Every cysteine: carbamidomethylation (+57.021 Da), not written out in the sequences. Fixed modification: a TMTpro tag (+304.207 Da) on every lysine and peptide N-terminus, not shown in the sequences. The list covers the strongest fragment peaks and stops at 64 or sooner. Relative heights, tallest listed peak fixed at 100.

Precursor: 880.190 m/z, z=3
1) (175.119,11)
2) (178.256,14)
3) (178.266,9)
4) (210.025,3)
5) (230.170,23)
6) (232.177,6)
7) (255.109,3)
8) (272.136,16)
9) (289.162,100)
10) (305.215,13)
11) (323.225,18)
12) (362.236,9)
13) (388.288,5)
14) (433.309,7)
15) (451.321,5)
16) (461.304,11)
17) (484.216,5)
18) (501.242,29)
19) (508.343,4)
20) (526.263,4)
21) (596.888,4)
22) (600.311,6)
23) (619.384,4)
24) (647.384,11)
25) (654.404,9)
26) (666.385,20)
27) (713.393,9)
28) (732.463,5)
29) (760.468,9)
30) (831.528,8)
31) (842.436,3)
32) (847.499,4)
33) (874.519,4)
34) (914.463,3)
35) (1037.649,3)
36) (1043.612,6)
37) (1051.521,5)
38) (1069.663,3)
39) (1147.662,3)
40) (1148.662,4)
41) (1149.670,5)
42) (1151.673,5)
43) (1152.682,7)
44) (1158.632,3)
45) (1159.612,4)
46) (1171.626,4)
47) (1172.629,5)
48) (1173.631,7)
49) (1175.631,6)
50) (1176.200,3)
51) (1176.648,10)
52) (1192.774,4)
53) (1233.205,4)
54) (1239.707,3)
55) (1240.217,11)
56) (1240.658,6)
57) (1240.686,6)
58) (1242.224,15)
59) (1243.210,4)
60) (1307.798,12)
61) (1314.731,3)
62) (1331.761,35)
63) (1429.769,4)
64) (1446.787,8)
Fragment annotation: y1 +R at 175.119, y2 +N at 289.162, y4 +PD at 501.242, y5 +V at 600.311, y6 +L at 713.393, y7 +E at 842.436, y9 +GK at 1331.761, y9^2+ at 666.385, y10 +N[+0.9840] at 1446.787, b1 +G at 362.236, b2 +V at 461.304, b3 +W at 647.384, b4 +L at 760.468, b5 +K at 1192.774, b5^2+ at 596.888, b6 +N[+0.9840] at 1307.798, b6^2+ at 654.404, b11^2+ at 1069.663, y2-NH3 at 272.136, y4-NH3 at 484.216, y9-NH3 at 1314.731, y10-NH3 at 1429.769, a2 at 433.309, a3 at 619.384, prec-NH3^3+ at 874.519, GKEL internal at 732.463, WLKN[+0.9840] internal at 847.499, cleaved tag at 305.215
Sequence: GVWLKN[+0.9840]GKELVPDNR - confident, 99%
Modified residues: deamidation on N6
Elemental formula: C101[13C]21H199N25[15N]6O32
Calculated mass: 2637.5424 Da
Explained intensity: 60%
Cleavages seen: 12 of 14
Taxon: Mus musculus
Precursor neutral mass: 2637.548 Da
Residues whose order the peaks leave open: G7-K8, P12-D13

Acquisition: This sample is of Mus musculus origin. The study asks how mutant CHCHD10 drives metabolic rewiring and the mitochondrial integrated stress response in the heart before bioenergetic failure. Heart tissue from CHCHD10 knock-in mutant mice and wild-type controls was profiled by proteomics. Proteolysis was carried out with trypsin. Peptides were fragmented with HCD and the spectra were recorded on Orbitrap Fusion Lumos.